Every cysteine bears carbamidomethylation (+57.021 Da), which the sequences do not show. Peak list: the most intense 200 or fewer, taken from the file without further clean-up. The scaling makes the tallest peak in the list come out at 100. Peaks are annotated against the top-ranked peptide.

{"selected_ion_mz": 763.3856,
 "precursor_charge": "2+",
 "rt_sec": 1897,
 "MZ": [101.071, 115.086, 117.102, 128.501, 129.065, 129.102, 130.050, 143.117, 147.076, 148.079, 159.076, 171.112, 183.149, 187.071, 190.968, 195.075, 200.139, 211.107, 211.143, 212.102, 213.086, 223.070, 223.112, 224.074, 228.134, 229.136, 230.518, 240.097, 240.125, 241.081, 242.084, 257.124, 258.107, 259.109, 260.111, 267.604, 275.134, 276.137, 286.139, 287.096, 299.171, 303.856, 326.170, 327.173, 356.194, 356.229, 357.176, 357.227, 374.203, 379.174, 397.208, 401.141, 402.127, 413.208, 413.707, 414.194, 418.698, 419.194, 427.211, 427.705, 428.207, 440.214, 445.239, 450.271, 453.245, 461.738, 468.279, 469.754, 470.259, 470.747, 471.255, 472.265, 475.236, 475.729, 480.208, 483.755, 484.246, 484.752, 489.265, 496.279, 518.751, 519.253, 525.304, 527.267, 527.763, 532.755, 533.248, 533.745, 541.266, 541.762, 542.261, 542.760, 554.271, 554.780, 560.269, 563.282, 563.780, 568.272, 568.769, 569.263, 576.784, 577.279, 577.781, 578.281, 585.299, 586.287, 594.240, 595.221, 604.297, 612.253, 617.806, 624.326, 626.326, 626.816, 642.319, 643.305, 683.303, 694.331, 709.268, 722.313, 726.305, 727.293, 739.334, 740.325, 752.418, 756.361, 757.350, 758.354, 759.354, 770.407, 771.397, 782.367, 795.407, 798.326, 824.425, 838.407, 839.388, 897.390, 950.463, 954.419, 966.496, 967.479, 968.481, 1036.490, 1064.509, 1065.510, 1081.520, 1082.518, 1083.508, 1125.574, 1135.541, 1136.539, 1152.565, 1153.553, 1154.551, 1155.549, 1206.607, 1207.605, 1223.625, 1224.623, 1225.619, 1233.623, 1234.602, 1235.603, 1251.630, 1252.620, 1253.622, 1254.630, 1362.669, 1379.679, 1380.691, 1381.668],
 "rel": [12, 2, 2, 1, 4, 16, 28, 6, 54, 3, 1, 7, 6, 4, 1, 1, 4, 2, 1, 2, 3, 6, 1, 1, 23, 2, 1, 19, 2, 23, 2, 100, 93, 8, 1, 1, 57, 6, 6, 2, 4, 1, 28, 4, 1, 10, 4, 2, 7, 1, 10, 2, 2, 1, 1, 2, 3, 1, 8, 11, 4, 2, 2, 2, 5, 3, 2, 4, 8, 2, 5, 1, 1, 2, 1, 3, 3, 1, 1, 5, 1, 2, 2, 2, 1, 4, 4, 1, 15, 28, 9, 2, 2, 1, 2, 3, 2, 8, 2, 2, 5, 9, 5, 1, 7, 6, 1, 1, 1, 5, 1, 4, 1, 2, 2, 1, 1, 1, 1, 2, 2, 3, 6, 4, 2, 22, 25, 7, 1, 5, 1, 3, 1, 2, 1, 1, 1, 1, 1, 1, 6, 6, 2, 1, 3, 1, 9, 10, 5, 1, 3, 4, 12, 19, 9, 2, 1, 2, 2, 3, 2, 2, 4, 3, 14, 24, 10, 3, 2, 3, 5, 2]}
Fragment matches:
101.07,imm. Q
129.07,y1-H2O
130.05,y1-NH3
143.12,internal-AV-CO
147.08,y1
148.08,y1 isotope
159.08,internal-DA-CO
171.11,internal-AV
183.15,internal-PL-CO
187.07,internal-DA
200.14,b2
211.14,internal-PL
212.10,internal-NP
228.13,internal-VQ
229.14,internal-VQ isotope
257.12,y2-H2O
258.11,y2-NH3
259.11,y2-NH3 isotope
260.11,y2-NH3 2nd isotope
275.13,y2
276.14,y2 isotope
286.14,internal-DAV
287.10,internal-N(deam)NG
299.17,internal-AVQ
326.17,internal-PLD
327.17,internal-PLD isotope
356.19,y3-H2O
356.23,b4
357.18,y3-NH3
374.20,y3
397.21,internal-PLDA
401.14,internal-N(deam)NGN
414.19,internal-DAVQ
418.70,b9-NH3 2+
427.21,b9 2+
440.21,internal-NPLD
445.24,y4
453.25,b5-H2O
471.26,b5
475.24,b10-NH3 2+
483.76,b10 2+
496.28,internal-PLDAV
532.76,b11-NH3 2+
541.27,b11 2+
560.27,y5
568.27,b6-NH3
576.78,b12 2+
585.30,b6
617.81,b13-NH3 2+
642.32,b7
739.33,b8-NH3
756.36,b8
770.41,y7
966.50,b10
1081.52,b11
1082.52,b11 isotope
1135.54,b12-NH3
1136.54,b12-NH3 isotope
1152.57,b12
1233.62,b13-H2O
1234.60,b13-NH3
1235.60,b13-NH3 isotope
1251.63,b13
1362.67,b14-NH3
1379.68,b14
Likeliest peptide: KAGVN(deam)NGNPLDAVQQ (0.75) or KAGVNN(deam)GNPLDAVQQ (0.25)
Source protein: Streptavidin (P22629) | Location: 169-183 | Neutral mass: 1524.757 Da

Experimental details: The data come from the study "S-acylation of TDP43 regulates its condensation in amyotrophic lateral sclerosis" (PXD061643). Species sampled: Homo sapiens. Conditions of this sample: strain: SH-SY5Y; material: cells; genotype: TurboID-TDP43 wild type; extract: streptavidin pull-down. Proteins were proteolysed with trypsin. Run on Q Exactive, fragmented with HCD.